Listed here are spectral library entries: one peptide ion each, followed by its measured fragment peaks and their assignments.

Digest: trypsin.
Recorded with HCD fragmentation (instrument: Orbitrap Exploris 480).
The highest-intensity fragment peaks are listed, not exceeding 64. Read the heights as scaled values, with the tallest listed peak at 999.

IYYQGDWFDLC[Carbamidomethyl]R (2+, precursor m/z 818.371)
1019.498 [999]; 233.165 [604]; 120.081 [487] F immonium
136.076 [453] Y immonium; 575.323 [444]; 261.159 [378]
1109.630 [356]; 955.500 [329]; 1068.442 [325] y8
249.160 [264] a2; 129.102 [235]; 962.477 [219]
1359.590 [210] y10; 277.155 [205] b2; 1246.626 [202]
875.445 [200]; 689.371 [194]; 504.244 [187]
1132.585 [185]; 1059.493 [166]; 617.332 [149]
1375.666 [146]; 1196.517 [138] y9; 244.093 [137]
218.150 [133]; 390.202 [133]; 572.308 [133]
357.177 [132]; 896.402 [132] y6; 669.370 [128]
147.113 [117]; 1058.487 [107]; 459.221 [101]
589.340 [101]; 957.456 [100]; 442.277 [99]
511.324 [96]; 1182.630 [93]; 292.128 [92]
487.218 [90]; 1172.582 [89]; 898.463 [89]
159.092 [88] W immonium; 811.444 [88]; 710.330 [85] y5
249.096 [79]; 175.119 [79] y1; 696.335 [76]
843.431 [75]; 706.387 [72]; 600.302 [70]
448.237 [68] y3; 1011.431 [65] y7; 249.124 [63]
1104.581 [59]; 130.087 [58]; 102.055 [58]
1179.503 [55] y9-NH3; 187.108 [55]; 245.130 [53]
200.139 [53]; 1202.602 [53]; 243.135 [52]
844.414 [51]
Conf.: very high, 99%

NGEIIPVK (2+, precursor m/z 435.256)
120.081 [999]; 343.233 [459] y3; 129.102 [399] y1-H2O
147.113 [364] y1; 755.460 [350] y7; 175.119 [332]
219.149 [320]; 623.305 [306]; 684.422 [286]
756.323 [230]; 183.149 [213]; 197.128 [213]
547.285 [209]; 559.307 [202]; 157.133 [191]
169.133 [185]; 130.086 [183] y1-NH3; 499.342 [181]
185.128 [176]; 522.298 [169]; 102.055 [164] E immonium
136.076 [151]; 465.759 [149]; 569.401 [143] y5
185.164 [143]; 609.285 [136]; 180.102 [135]
722.373 [130]; 657.394 [130]; 546.812 [127]
456.318 [127] y4; 110.071 [125]; 172.072 [114] b2
580.273 [112]; 182.044 [109]; 484.324 [109]
498.343 [108]; 646.351 [106]; 210.950 [104]
329.199 [99]; 765.449 [97]; 692.329 [95]
565.274 [94]; 783.410 [93]; 476.255 [88]
301.113 [86] b3; 143.117 [86]; 246.153 [86]
141.066 [85]; 594.324 [85]; 263.069 [83]
683.427 [82]; 640.339 [80]; 658.386 [80]
202.082 [76]; 159.076 [75]; 211.144 [74]
766.440 [72]; 616.820 [71]; 666.355 [71]
204.134 [70]; 403.208 [69]; 645.378 [66]
685.436 [64]
Conf.: very high, 99%

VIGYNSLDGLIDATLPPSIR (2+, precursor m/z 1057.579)
569.339 [999] y5; 969.534 [243] y9; 1082.621 [217] y10
1367.752 [215] y13; 1252.724 [167] y12; 854.504 [107] y8
682.426 [90] y6; 185.164 [88] a2; 1567.868 [85] y15
783.470 [82] y7; 1480.829 [78] y14; 270.180 [76] b3
1681.925 [72] y16; 213.159 [68] b2; 1682.897 [59]
472.289 [56] y4; 405.249 [54]; 1032.538 [48] b10
1195.718 [47] y11; 855.519 [46]; 1369.730 [42]
175.119 [41] y1; 862.436 [35] b8; 933.464 [33]
617.299 [30] b6-NH3; 547.286 [29] b5; 820.380 [28]
1015.513 [27] b10-NH3; 919.430 [27]; 1196.700 [26]
634.319 [25] b6; 1528.810 [25] b15-NH3; 1414.715 [25] b14-H2O
335.133 [25] int GYN; 552.319 [25] y5-NH3; 448.219 [23] int IGYN
136.075 [23] Y immonium; 1901.990 [23] y18; 1527.805 [23] b15-H2O
747.406 [22] b7; 1315.671 [22]; 616.309 [22] b6-H2O
902.433 [20] b9-NH3; 1482.831 [19]; 1145.608 [19] b11
1260.656 [19] b12; 193.097 [17]; 730.379 [17] b7-NH3
502.267 [16]; 845.410 [16] b8-NH3; 1014.523 [16] b10-H2O
422.168 [15] int GYNS; 1016.502 [14]; 916.451 [14]
599.267 [14]; 763.364 [14]; 650.273 [14]
802.386 [14]; 729.388 [14] b7-H2O; 430.193 [14] int NSLD
1004.529 [14]; 551.330 [13] y5-H2O; 1253.070 [13]
702.377 [12]
Conf.: very high, 99%

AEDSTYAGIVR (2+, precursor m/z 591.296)
981.499 [999] y9; 357.250 [808]; 173.092 [798] a2
201.087 [687] b2; 678.391 [616] y6; 129.102 [604]
136.076 [601] Y immonium; 866.475 [498] y8; 515.329 [472] y5
912.368 [454]; 120.081 [451]; 905.440 [450]
453.222 [385]; 244.165 [376]; 444.291 [369] y4
249.159 [369]; 779.442 [344] y7; 147.113 [341]
102.055 [317] E immonium; 143.118 [302]; 175.119 [281] y1
316.114 [268] b3; 171.113 [254]; 954.433 [226]
155.081 [210]; 110.071 [196]; 825.339 [194]
573.358 [193]; 101.071 [179]; 662.273 [162]
601.308 [157]; 968.392 [152]; 775.428 [146]
817.370 [145]; 808.388 [143]; 185.164 [134]
583.283 [131]; 670.305 [131]; 199.180 [130]
235.107 [129]; 582.301 [121]; 581.794 [120]
641.317 [118]; 1011.441 [116]; 213.160 [115]
274.187 [109] y2; 246.156 [103]; 752.357 [102]
377.204 [101]; 540.262 [99]; 130.086 [97]
547.248 [95]; 408.188 [95]; 104.053 [94]
258.146 [93]; 444.215 [89]; 304.160 [86]
751.369 [85]; 245.076 [84]; 735.333 [84]
963.476 [84]; 574.282 [82]; 203.066 [81]
688.397 [81]
Conf.: very high, 99%